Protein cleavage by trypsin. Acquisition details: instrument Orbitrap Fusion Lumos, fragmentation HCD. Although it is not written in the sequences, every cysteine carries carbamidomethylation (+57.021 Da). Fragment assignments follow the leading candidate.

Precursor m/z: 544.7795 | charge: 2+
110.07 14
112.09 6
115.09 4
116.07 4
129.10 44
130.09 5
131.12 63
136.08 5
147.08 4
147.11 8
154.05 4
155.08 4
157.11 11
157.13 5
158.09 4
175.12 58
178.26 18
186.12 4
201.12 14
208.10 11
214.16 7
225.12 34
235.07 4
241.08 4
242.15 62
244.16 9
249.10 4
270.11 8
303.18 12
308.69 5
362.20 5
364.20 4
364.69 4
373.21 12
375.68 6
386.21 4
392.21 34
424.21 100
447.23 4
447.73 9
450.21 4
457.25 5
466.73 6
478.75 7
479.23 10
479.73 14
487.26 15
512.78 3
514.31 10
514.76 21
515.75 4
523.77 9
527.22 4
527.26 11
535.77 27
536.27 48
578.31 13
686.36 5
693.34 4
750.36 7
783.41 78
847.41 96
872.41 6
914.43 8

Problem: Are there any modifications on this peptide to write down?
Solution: Yes. Mods: oxidation on M7.

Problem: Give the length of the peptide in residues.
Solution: 10 residues long.

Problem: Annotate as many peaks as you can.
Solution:
y8²⁺: 424.21
y8: 847.41
y8-CH4SO: 783.41
b2: 242.15
y1: 175.12
precursor-NH3²⁺: 536.27
b2-NH3: 225.12
y8-CH4SO²⁺: 392.21
precursor-H2O²⁺: 535.77
y9-NH3²⁺: 479.73
y5: 578.31
y3: 303.18
y1-H2O: 157.11
y9-H2O²⁺: 479.23
y5-CH4SO: 514.31
internal-PGD: 270.11
a2: 214.16
y7: 750.36
imm(R-NH3): 112.09
y7²⁺: 375.68
y7-CH4SO: 686.36
y6: 693.34
y4-CH4SO: 386.21
internal-PG: 155.08
y4: 450.21
y1-NH3: 158.09
precursor-CH4SO²⁺: 512.78

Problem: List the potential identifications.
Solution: IQPGDKM(+15.99)AGR
ID confidence: almost certain, 99%

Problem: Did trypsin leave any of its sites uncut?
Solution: 1 left uncut: after K6.

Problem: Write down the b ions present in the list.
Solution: b2.

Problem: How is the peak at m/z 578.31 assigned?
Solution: m/z 578.31: y5, the last 5 residues (KMAGR), charge 1+.

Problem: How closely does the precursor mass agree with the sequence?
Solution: The deviation from the calculated m/z of 544.7795 is 0.0 ppm.